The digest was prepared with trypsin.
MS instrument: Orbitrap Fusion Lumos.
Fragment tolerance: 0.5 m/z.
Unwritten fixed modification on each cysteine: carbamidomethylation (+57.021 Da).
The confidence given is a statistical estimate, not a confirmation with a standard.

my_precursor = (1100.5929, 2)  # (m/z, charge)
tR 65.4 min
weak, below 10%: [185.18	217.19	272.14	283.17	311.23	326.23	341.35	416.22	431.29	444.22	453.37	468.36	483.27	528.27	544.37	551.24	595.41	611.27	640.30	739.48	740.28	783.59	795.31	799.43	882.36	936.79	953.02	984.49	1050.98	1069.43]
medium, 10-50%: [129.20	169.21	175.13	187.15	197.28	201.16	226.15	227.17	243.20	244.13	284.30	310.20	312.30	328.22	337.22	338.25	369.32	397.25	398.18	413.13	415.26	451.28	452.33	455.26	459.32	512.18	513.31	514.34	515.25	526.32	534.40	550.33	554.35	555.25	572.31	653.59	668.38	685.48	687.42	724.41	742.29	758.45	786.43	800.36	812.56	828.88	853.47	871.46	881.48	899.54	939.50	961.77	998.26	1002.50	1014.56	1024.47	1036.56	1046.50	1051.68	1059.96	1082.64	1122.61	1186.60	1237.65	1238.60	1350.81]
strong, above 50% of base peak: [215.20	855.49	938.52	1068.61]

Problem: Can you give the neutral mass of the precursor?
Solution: Multiplying (m/z − 1.00728) by 2 gives a neutral mass of 2199.171 Da.

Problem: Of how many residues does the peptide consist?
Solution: A total of 19 residues.

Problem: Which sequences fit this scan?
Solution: TLISENKLDAIM[Oxidation]PAHVIYR [firm]

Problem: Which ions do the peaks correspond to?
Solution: 855.49 [y7] | 215.20 [b2] | 1068.61 [b10-NH3] | 187.15 [a2] | 175.13 [y1] | 899.54 [b8] | 1014.56 [b9] | 687.42 [y5] | 338.25 [y2] | 451.28 [y3] | 1186.60 [y10] | 397.25 [b4-H2O] | 550.33 [y4] | 1002.50 [y8] | 415.26 [b4] | 328.22 [b3] | 786.43 [b7] | 871.46 [a8] | 526.32 [b5-H2O] | 758.45 [y6] | 881.48 [b8-H2O] | 310.20 [b3-H2O] | 1069.43 [b10-NH3 M+1] | 551.24 [y4 M+1] | 544.37 [b5] | 640.30 [b6-H2O] | 882.36 [b8-H2O M+1]

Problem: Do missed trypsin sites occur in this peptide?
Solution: 1, namely after K7.

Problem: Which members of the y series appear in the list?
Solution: y1, y2, y3, y4, y5, y6, y7, y8 and y10.

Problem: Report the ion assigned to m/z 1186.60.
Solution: The annotation at m/z 1186.60 is y10, which stands for the last 10 residues (AIMPAHVIYR), charge 1+.

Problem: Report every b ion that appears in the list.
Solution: b2, b3, b4, b5, b7, b8 and b9.